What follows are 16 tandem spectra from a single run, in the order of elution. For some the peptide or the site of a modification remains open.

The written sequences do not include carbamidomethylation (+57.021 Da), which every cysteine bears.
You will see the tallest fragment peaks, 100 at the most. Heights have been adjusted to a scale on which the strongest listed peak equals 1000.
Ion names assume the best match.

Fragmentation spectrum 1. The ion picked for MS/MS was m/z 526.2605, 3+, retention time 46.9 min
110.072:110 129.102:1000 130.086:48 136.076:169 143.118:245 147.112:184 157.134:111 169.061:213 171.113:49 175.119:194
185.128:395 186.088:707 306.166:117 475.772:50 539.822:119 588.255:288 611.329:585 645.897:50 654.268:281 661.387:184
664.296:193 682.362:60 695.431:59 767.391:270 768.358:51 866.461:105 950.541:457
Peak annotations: 175.119 (y(1)); 611.329 (y(5)); 306.166 (y(5)++); 682.362 (y(6)); 654.268 (b(6)); 110.072 (H immonium)
Peptide: MDHAQALQAPTTHR (prob. 90%)

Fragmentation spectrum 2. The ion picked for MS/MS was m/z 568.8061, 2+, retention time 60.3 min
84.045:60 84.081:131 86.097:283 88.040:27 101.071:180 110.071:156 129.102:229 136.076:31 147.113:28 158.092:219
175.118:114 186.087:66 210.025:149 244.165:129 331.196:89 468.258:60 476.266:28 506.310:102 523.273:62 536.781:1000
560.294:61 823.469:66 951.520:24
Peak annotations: 147.113 (y(1)); 244.165 (y(2)); 331.196 (y(3)); 468.258 (y(4)); 823.469 (y(7)); 951.520 (y(8)); 476.266 (y(8)++); 186.087 (b(2)); 129.102 (y(1)-H2O); 158.092 (a(2)); 560.294 (p-NH3++); 84.045 (E-H2O immonium); 84.081 (K-NH3 immonium); 86.097 (L/I immonium); 101.071 (Q immonium); 110.071 (H immonium)
Peptide: NAQELLHSPK (prob. 99%)

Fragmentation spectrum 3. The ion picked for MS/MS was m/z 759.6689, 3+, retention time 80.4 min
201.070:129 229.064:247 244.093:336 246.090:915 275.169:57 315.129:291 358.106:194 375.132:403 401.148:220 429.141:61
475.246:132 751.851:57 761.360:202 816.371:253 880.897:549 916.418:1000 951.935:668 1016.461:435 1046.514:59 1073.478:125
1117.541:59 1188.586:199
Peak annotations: 275.169 (y(2)); 475.246 (y(4)); 1046.514 (y(9)); 1117.541 (y(10)); 1188.586 (y(11)); 751.851 (y(14)++); 816.371 (y(15)++); 880.897 (y(16)++); 916.418 (y(17)++); 951.935 (y(18)++); 1016.461 (y(19)++); 1073.478 (y(20)++); 246.090 (b(2)); 375.132 (b(3)); 229.064 (b(2)-NH3); 358.106 (b(3)-NH3); 429.141 (b(4)-NH3); 244.093 (NE internal); 315.129 (NEA internal)
Peptide: MNEAAEENAEAAKDQAEAEQK (prob. 99%)

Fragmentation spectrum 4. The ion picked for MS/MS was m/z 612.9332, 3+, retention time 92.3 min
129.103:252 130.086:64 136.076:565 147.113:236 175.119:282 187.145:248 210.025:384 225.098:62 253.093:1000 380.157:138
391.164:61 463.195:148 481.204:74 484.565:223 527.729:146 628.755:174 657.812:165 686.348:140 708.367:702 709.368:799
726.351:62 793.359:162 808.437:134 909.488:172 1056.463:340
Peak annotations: 147.113 (y(1)); 1056.463 (y(10)); 253.093 (b(2)); 481.204 (b(4)); 391.164 (b(6)++); 463.195 (b(8)++); 628.755 (b(11)++); 129.103 (y(1)-H2O); 130.086 (y(1)-NH3); 225.098 (a(2)); 136.076 (Y immonium)
Peptide: DHLDYHGSMEAYEAAK (prob. 90%)

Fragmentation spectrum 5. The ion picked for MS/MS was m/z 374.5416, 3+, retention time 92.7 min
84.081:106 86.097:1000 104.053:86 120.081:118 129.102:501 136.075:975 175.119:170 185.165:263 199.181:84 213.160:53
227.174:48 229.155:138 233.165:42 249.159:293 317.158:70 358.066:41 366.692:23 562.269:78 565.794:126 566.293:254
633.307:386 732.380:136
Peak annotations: 175.119 (y(1)); 562.269 (y(4)); 633.307 (y(5)); 317.158 (y(5)++); 732.380 (y(6)); 366.692 (y(6)++); 249.159 (a(2)); 185.165 (LV-CO internal); 199.181 (LL-CO internal); 213.160 (LV internal); 227.174 (LL internal); 86.097 (L/I immonium); 136.075 (Y immonium)
Peptide: YLLVASHYR (prob. 99%)

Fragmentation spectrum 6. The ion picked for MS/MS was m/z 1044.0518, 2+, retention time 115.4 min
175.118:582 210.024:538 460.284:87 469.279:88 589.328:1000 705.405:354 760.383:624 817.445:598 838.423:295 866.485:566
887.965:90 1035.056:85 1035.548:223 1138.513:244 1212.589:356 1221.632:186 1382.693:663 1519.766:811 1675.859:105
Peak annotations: 175.118 (y(1)); 866.485 (y(7)); 1212.589 (y(11)); 1382.693 (y(13)); 1519.766 (y(14)); 760.383 (y(14)++); 1675.859 (y(16)); 838.423 (y(16)++); 887.965 (y(17)++); 469.279 (b(6)); 705.405 (b(8)); 1221.632 (b(14)); 1035.056 (p-H2O++); 1035.548 (p-NH3++)
Peptide: AGAIVGVHGLSSGDHQIALER (prob. 90%)

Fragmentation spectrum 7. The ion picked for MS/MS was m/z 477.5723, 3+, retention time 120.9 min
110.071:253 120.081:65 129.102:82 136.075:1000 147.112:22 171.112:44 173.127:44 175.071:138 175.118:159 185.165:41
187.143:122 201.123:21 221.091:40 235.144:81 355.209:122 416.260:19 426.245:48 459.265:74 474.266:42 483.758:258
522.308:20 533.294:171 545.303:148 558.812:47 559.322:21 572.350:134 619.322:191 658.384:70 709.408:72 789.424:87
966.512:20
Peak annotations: 175.118 (y(1)); 459.265 (y(4)); 572.350 (y(5)); 709.408 (y(6)); 355.209 (y(6)++); 426.245 (y(8)++); 966.512 (y(9)); 483.758 (y(9)++); 533.294 (y(10)++); 175.071 (a(2)); 171.112 (LG internal); 110.071 (H immonium); 136.075 (Y immonium)
Peptide: DSYVDAAHLNLGR (prob. 99%)

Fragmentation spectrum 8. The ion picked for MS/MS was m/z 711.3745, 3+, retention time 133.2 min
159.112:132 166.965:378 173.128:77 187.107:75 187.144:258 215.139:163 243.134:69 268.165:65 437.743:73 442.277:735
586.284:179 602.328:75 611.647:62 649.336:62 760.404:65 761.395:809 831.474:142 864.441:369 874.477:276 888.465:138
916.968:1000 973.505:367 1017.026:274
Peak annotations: 864.441 (y(8)); 760.404 (y(14)++); 888.465 (y(17)++); 916.968 (y(18)++); 611.647 (y(18)+++); 973.505 (y(19)++); 1017.026 (y(20)++); 187.107 (b(2)); 159.112 (a(2))
Peptide: VSLGGAQGHYGIKPDLSTFGK (prob. 90%)

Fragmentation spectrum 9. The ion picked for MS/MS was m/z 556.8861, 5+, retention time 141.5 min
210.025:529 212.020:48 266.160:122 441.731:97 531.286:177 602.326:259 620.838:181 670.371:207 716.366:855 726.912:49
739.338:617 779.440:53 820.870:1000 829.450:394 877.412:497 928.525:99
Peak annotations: 531.286 (y(4)); 602.326 (y(5)); 716.366 (y(6)); 829.450 (y(7)); 928.525 (y(8)); 266.160 (b(2)); 739.338 (b(13)++); 820.870 (b(14)++); 877.412 (b(15)++)
Peptide: HKPEYTPHVDTGDYIVVINAEQVR (prob. 90%)

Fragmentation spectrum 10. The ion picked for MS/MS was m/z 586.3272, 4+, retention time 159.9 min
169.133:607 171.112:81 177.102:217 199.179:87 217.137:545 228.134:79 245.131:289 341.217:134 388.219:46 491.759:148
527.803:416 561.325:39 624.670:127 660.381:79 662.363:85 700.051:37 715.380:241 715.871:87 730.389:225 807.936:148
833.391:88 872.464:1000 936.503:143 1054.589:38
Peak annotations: 730.389 (y(7)); 1054.589 (y(10)); 527.803 (y(10)++); 715.380 (y(13)++); 807.936 (y(15)++); 936.503 (y(18)++); 624.670 (y(18)+++); 662.363 (y(19)+++); 700.051 (y(20)+++); 245.131 (b(2)); 217.137 (a(2)); 171.112 (GI internal); 228.134 (GIG internal)
Peptide: LMLLSGIGKPYDPVKNEGVVGR (prob. 90%)

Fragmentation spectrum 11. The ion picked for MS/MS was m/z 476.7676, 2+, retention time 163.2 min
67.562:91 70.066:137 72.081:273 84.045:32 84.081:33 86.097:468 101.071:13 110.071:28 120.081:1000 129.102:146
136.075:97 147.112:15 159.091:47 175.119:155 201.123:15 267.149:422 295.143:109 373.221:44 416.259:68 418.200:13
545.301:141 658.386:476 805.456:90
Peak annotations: 175.119 (y(1)); 416.259 (y(3)); 545.301 (y(4)); 658.386 (y(5)); 805.456 (y(6)); 295.143 (b(2)); 267.149 (a(2)); 84.045 (E-H2O immonium); 86.097 (L/I immonium); 101.071 (Q immonium); 120.081 (F immonium)
Peptide: FFLELQR (prob. 99%)

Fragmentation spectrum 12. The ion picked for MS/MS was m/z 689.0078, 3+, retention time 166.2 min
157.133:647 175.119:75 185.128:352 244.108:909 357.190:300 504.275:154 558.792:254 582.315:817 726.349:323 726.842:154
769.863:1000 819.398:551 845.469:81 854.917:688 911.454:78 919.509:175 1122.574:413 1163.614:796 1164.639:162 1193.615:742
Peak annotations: 175.119 (y(1)); 558.792 (y(10)++); 726.349 (y(13)++); 769.863 (y(14)++); 819.398 (y(15)++); 854.917 (y(16)++); 911.454 (y(17)++); 244.108 (b(2)); 357.190 (b(3))
Peptide: GWLAVSGYDVQMGARPMAR (prob. 90%)
Likely interfering peptide: AIAGGYDLITLDR, 2+, precursor 689.37. Ions: 185.128 (b(2)); 504.275 (y(4)); 845.469 (y(7)); 1122.574 (y(10)); 1193.615 (y(11))

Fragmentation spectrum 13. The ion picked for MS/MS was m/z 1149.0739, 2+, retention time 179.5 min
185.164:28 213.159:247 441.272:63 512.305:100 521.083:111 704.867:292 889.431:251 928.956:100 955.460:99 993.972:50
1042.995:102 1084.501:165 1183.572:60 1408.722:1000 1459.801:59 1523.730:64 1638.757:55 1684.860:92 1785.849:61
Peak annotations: 955.460 (y(8)); 1084.501 (y(9)); 1183.572 (y(10)); 1408.722 (y(12)); 704.867 (y(12)++); 1523.730 (y(13)); 1638.757 (y(14)); 1785.849 (y(15)); 928.956 (y(16)++); 1042.995 (y(18)++); 213.159 (b(2)); 441.272 (b(4)); 512.305 (b(5)); 889.431 (b(8)); 185.164 (a(2))
Peptide: IVVEAFDDPKVEGVTCYLSR (prob. 90%)

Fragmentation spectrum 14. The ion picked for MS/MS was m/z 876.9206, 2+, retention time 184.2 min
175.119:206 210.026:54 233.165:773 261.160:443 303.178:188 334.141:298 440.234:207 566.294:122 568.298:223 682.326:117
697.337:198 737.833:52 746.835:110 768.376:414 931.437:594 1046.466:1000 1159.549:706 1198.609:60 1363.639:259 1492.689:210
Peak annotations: 175.119 (y(1)); 303.178 (y(2)); 440.234 (y(3)); 568.298 (y(4)); 697.337 (y(5)); 768.376 (y(6)); 931.437 (y(7)); 1046.466 (y(8)); 1159.549 (y(9)); 1363.639 (y(11)); 682.326 (y(11)++); 1492.689 (y(12)); 261.160 (b(2)); 737.833 (y(12)-H2O++); 233.165 (a(2)); 334.141 (FEG internal)
Peptide: LFEGFLDYAEQHQR (prob. 99%)

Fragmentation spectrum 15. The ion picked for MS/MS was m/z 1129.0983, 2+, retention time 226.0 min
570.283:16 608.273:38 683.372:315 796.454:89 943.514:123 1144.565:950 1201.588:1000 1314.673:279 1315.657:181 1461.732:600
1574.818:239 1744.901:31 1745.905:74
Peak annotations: 608.273 (y(6)); 1144.565 (y(12)); 1201.588 (y(13)); 1314.673 (y(14)); 1461.732 (y(15)); 1574.818 (y(16)); 1744.901 (y(18)); 570.283 (b(6)); 683.372 (b(7)); 796.454 (b(8)); 943.514 (b(9))
Peptide: AIEQAGLIFLGPPASAIDAMGSK (prob. 90%)

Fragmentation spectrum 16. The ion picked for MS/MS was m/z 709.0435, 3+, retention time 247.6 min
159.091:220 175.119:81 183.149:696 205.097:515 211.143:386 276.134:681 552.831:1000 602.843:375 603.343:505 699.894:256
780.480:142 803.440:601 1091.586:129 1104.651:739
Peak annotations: 175.119 (y(1)); 780.480 (y(6)); 1104.651 (y(9)); 552.831 (y(9)++); 803.440 (y(13)++); 205.097 (b(2)); 276.134 (b(3)); 183.149 (PL-CO internal); 211.143 (PL internal); 159.091 (W immonium)
Peptide: FGAMLWSLDPLNHELLLR (prob. 45%); or FGAMLWSLDPLNHELLIR (prob. 45%)

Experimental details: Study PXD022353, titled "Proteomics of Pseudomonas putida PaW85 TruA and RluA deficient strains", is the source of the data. Organism(s): Pseudomonas putida KT2440. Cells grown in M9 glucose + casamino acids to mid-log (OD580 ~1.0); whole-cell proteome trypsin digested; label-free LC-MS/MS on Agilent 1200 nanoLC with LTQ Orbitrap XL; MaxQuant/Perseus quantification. The sample: strain: PaW85 (KT2440 isogenic); material: whole cells; genotype: truA deletion; medium: M9 glucose + casamino acids; time: mid-log phase. The digesting enzyme was trypsin. Which instrument? LTQ Orbitrap XL.